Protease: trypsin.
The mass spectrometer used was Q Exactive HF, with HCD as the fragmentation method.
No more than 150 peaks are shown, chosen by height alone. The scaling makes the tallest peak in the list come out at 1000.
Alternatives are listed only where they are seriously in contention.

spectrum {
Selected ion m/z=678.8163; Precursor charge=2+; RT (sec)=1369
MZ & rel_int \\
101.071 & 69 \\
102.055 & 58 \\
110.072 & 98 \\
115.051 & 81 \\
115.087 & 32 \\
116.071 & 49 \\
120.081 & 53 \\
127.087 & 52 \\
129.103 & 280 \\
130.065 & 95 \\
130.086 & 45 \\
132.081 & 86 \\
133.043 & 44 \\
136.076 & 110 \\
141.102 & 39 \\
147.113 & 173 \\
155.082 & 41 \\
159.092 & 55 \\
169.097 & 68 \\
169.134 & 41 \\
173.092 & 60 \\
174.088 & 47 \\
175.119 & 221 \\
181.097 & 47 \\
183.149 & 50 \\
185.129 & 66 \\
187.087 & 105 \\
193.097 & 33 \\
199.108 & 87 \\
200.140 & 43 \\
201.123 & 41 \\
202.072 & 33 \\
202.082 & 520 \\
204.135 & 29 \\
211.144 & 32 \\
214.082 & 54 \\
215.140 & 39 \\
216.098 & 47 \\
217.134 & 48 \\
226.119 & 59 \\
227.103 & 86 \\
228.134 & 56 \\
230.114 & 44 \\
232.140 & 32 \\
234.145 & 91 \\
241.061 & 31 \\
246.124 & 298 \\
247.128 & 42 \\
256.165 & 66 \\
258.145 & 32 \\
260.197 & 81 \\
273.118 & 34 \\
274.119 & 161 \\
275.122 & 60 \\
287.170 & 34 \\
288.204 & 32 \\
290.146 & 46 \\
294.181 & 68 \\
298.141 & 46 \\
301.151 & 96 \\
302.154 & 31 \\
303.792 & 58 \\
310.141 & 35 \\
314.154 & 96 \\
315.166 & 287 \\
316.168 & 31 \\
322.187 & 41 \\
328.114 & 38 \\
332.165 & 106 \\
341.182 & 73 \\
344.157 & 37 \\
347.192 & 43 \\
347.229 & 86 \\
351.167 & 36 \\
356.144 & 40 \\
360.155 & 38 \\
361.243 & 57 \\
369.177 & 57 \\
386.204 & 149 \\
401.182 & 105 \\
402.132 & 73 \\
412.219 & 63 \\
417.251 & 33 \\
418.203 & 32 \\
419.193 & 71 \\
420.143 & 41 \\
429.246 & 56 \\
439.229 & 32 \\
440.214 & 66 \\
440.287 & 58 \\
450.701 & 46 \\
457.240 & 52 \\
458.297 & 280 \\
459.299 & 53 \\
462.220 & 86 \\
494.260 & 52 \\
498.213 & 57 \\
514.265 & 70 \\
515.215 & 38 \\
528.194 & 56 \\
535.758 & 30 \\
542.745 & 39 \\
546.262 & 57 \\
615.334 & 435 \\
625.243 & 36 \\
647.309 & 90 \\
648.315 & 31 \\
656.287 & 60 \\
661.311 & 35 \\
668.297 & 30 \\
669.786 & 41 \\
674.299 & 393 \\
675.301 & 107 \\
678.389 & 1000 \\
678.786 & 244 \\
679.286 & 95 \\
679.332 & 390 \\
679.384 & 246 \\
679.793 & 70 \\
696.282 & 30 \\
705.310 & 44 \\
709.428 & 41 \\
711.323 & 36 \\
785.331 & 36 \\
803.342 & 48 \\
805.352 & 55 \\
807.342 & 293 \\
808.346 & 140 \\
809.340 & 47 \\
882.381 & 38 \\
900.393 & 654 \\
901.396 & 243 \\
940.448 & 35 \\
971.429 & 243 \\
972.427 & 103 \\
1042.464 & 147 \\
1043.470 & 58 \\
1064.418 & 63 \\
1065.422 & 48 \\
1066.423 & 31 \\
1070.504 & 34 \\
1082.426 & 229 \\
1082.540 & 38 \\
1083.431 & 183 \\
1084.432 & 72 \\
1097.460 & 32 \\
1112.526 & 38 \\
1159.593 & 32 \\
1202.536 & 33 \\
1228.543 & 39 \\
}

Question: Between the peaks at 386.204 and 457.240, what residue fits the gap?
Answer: A difference of 71.036 is observed; it matches alanine (A), residue mass 71.037.

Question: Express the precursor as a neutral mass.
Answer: With 1.00728 as the proton mass, (m/z − 1.00728) × 2 = 1355.618 Da.

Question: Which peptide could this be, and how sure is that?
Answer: SNLAAPEPDDAEK
Conf.: 99%

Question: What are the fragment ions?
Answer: 147.113 -> y1; 347.192 -> y3; 462.220 -> y4; 674.299 -> y6; 803.342 -> y7; 900.393 -> y8; 450.701 -> y8++; 971.429 -> y9; 1042.464 -> y10; 202.082 -> b2; 315.166 -> b3; 386.204 -> b4; 457.240 -> b5; 129.103 -> y1-H2O; 130.086 -> y1-NH3; 258.145 -> y2-H2O; 656.287 -> y6-H2O; 785.331 -> y7-H2O; 882.381 -> y8-H2O; 298.141 -> b3-NH3; 369.177 -> b4-NH3; 439.229 -> b5-H2O; 440.214 -> b5-NH3; 174.088 -> a2; 287.170 -> a3; 429.246 -> a5; 256.165 -> int LAA; 328.114 -> int PDD; 528.194 -> int PDDAE; 625.243 -> int PEPDDA; 102.055 -> E immonium; 316.168 -> b3 iso1; 675.301 -> y6 iso1; 901.396 -> y8 iso1; 972.427 -> y9 iso1; 1043.470 -> y10 iso1